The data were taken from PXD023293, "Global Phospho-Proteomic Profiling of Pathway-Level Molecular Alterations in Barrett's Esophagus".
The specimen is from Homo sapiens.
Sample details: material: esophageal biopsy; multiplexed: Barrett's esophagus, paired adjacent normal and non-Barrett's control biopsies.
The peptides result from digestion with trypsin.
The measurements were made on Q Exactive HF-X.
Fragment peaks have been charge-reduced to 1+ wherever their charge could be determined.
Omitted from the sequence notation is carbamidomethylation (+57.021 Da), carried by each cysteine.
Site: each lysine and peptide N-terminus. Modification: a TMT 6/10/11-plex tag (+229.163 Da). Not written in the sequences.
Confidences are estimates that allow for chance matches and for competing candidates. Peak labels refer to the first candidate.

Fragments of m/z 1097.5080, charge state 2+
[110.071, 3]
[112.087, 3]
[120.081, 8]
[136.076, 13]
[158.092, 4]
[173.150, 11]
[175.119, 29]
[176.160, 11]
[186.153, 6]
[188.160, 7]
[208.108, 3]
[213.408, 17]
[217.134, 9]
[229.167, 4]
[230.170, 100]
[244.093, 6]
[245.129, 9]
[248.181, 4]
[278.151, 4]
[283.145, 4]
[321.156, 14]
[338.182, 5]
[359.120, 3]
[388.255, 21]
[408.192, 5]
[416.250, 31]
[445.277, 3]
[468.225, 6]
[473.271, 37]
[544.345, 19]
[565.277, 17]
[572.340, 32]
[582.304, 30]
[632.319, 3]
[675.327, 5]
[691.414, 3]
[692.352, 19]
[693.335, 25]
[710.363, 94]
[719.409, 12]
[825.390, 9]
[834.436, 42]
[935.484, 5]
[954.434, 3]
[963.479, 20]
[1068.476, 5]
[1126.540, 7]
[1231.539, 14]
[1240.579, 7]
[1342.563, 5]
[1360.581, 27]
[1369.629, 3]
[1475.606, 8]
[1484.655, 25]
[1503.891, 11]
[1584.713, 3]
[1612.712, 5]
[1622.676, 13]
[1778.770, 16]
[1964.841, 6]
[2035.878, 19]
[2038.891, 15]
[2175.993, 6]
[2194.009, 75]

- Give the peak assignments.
  imm. R-17 112.087
imm. F 120.081
imm. Y 136.076
y1-17 158.092
y1 175.119
int PF-28 217.134
tag ion 230.170
int NE 244.093
int PF 245.129
y2-17 321.156
y2 338.182
int NED 359.120
a1 388.255
int PFY 408.192
b1 416.250
a2 445.277
y3-17 468.225
b2 473.271
a3 544.345
y4-17 565.277
b3 572.340
y4 582.304
a4 691.414
y5-17 693.335
y5 710.363
b4 719.409
y6 825.390
b5 834.436
a6 935.484
y7 954.434
b6 963.479
y8 1068.476
b7 1126.540
y9 1231.539
b8 1240.579
y10-18 1342.563
y10 1360.581
b9 1369.629
y11 1475.606
b10 1484.655
a11 1584.713
b11 1612.712
y12 1622.676
y14 1778.770
p 2194.009

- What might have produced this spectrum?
  - WGVFDEYNEDQPFYR (almost certain, 99%)

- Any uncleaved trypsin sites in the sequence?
  No, none.